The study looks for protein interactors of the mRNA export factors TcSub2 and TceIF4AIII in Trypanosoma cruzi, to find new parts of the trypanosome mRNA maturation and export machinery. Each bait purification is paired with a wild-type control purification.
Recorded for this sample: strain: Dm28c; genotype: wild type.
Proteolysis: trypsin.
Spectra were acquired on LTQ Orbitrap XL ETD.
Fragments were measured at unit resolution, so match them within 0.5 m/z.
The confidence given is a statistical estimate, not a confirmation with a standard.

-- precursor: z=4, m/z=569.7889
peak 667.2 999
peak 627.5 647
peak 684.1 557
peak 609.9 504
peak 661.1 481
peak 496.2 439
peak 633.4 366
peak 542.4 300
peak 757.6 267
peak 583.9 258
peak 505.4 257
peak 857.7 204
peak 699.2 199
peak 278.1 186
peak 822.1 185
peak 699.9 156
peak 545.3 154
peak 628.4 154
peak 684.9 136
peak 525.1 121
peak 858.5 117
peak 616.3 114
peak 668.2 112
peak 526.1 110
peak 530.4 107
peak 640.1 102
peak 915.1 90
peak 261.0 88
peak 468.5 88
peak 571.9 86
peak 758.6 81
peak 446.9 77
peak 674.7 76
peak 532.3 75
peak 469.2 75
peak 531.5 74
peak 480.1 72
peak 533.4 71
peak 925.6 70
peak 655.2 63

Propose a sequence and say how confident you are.
1. YNTALAEM(+15.99)LSDDHLELIRR (confidence 0.99)

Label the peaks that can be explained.
b2-NH3 at 261.0 | b2 at 278.1 | y12+++ at 505.4 | b5-H2O at 545.3 | y9++ at 583.9 | y15+++ at 609.9 | b6-H2O at 616.3 | y10++ at 627.5 | y16+++ at 633.4 | y17+++ at 667.2 | y11++ at 684.1 | y12++ at 757.6 | y13++ at 822.1 | y14++ at 857.7